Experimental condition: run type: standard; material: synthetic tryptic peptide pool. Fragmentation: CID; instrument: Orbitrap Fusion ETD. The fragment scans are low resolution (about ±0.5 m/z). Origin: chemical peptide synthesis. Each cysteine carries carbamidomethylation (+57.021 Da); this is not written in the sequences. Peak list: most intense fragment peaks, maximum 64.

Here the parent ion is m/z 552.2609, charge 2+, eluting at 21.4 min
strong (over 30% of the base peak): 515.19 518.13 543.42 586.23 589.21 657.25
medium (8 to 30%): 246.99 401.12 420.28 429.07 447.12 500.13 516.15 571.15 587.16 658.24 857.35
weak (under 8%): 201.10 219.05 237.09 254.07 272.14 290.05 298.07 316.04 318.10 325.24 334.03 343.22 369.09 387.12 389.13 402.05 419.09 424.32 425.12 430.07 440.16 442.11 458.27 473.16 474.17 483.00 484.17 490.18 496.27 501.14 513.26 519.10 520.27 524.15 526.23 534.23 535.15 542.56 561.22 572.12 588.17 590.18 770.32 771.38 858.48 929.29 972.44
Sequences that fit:
  MDSLAAPQDR, 99%
Molecular formula: C44H74N14O17S | Calculated monoisotopic mass: 1102.5077 Da | Mass error: -0.4 ppm | Intensity explained: 91% | Backbone bonds with an ion: 8 of 9 | Measured neutral mass: 1102.507 Da
What each peak is: 515.19 y4+; 586.23 y5+; 657.25 y6+; 543.42 p-H2O++; 589.21 b6+; 518.13 b5+; 429.07 b4-H2O+; 857.35 y8+; 571.15 b6-H2O+; 516.15 y4+ isotope; 500.13 b5-H2O+; 587.16 y5+ isotope; 447.12 b4+; 658.24 y6+ isotope; 401.12 y3-NH3+; 420.28 y8-H2O++; 246.99 b2+; 316.04 b3-H2O+; 334.03 b3+; 770.32 y7+; 419.09 a4+; 519.10 b5+ isotope; 590.18 b6+ isotope; 858.48 y8+ isotope; 490.18 a5+; 972.44 y9+; 572.12 b6-H2O+ isotope; 561.22 a6+; 272.14 y2-H2O+; 929.29 b9+; 290.05 y2+; 402.05 y3-NH3+ isotope; 501.14 b5-H2O+ isotope; 771.38 y7+ isotope